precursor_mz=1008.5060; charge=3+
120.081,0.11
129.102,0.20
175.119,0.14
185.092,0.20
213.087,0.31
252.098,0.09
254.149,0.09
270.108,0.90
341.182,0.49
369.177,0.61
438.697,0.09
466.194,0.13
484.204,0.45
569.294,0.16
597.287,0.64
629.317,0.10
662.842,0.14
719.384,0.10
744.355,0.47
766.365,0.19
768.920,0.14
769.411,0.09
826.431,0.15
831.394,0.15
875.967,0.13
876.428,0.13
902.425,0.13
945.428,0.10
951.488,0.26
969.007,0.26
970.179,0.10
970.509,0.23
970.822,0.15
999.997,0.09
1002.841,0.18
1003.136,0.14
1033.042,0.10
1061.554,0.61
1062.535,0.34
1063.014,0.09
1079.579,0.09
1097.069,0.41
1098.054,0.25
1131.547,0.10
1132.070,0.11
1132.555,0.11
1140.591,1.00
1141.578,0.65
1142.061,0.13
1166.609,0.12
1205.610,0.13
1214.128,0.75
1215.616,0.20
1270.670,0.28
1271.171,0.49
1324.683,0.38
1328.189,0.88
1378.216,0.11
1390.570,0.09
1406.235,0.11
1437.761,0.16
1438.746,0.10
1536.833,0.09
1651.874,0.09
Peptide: DPGVDLFSAGQWVDVIGTSKGKGFQGAMR
Estimated confidence: secure
Other contenders: none
Mods: none; Chemical formula: C134H207N37O41S; Theoretical neutral mass: 3022.4971 Da; Precursor mass error: -0.3 ppm; Intensity explained: 78%; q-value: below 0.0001; Protein: Large ribosomal subunit protein uL3 (rplC, B2UMU0); Species: Akkermansia muciniphila
Annotated peaks: 175.119 y1; 766.365 y7; 951.488 y9; 1079.579 y10; 1166.609 y11; 1324.683 y13; 662.842 y13++; 1437.761 y14; 719.384 y14++; 1536.833 y15; 768.920 y15++; 1651.874 y16; 826.431 y16++; 875.967 y17++; 969.007 y18++; 1033.042 y19++; 1061.554 y20++; 1097.069 y21++; 1140.591 y22++; 1214.128 y23++; 1270.670 y24++; 1328.189 y25++; 1406.235 y27++; 213.087 b2; 270.108 b3; 369.177 b4; 484.204 b5; 597.287 b6; 744.355 b7; 831.394 b8; 902.425 b9; 1132.070 y22-NH3++; 1205.610 y23-NH3++; 252.098 b3-H2O; 466.194 b5-H2O; 185.092 a2; 341.182 a4; 569.294 a6; 1002.841 p-NH3+++; 254.149 PGV internal; 120.081 imm. F; 1271.171 y24++ 13C

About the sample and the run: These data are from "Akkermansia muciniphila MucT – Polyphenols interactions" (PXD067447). Derived from Akkermansia muciniphila ATCC BAA-835. The sample: strain: MucT (ATCC BAA-835); material: cells; medium: basal medium; treatment: vehicle control; time: 21 h. Enzyme used for proteolysis: trypsin. The spectra come from Orbitrap Exploris 480, and fragmentation was by HCD.